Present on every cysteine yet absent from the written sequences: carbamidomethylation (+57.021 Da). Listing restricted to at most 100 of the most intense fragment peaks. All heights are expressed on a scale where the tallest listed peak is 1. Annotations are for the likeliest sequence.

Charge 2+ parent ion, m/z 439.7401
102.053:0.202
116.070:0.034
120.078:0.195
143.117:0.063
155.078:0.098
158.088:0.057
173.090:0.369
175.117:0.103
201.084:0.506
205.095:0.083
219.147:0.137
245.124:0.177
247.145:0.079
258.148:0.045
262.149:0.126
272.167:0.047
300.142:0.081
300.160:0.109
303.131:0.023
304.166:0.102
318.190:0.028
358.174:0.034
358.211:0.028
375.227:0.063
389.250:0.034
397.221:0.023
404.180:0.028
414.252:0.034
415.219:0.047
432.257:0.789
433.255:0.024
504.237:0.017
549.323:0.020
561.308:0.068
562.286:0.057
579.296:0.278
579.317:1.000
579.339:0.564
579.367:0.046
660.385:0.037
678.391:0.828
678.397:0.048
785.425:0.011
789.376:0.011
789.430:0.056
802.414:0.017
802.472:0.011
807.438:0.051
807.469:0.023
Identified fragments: 175.117: y1+ +R; 262.149: y2+ +S; 375.227: y3+ +I; 432.257: y4+ +G; 579.317: y5+ +F; 678.391: y6+ +V; 807.438: y7+ +E; 201.084: b2+ +AE; 300.160: b3+ +V; 504.237: b5+ +FG; 158.088: y1-NH3+; 245.124: y2-NH3+; 358.211: y3-NH3+; 414.252: y4-H2O+; 415.219: y4-NH3+; 561.308: y5-H2O+; 562.286: y5-NH3+; 660.385: y6-H2O+; 789.430: y7-H2O+; 173.090: a2+; 272.167: a3+; 205.095: internal FG; 219.147: internal VF-CO; 247.145: internal VF; 258.148: internal GIS; 304.166: internal VFG; 102.053: imm. E; 120.078: imm. F; 433.255: y4+ M+1
Interpretation: AEVFGISR - 99%
Modifications: none
Monoisotopic mass: 877.4658 Da
Intensity explained: 79%
Backbone bonds with an ion: 7 of 7
Observed mass: 877.466 Da
Residues whose order the peaks leave open: none

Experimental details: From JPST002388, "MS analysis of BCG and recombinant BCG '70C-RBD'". The study checks expression of a recombinant fusion protein (MPB70 C-terminal region with the SARS-CoV-2 spike receptor-binding domain) in Mycobacterium bovis BCG. Culture filtrate and cell lysate of parental BCG and recombinant BCG 70C-RBD were separated by SDS-PAGE, and bands near 40 and 60 kDa were analysed by LC-MS/MS. Experimental condition: organism: Mycobacterium bovis BCG; medium: Sauton medium; extract: SDS-PAGE gel band, in-gel trypsin digest. Digestion was done with trypsin. The instrument used was TripleTOF 5600.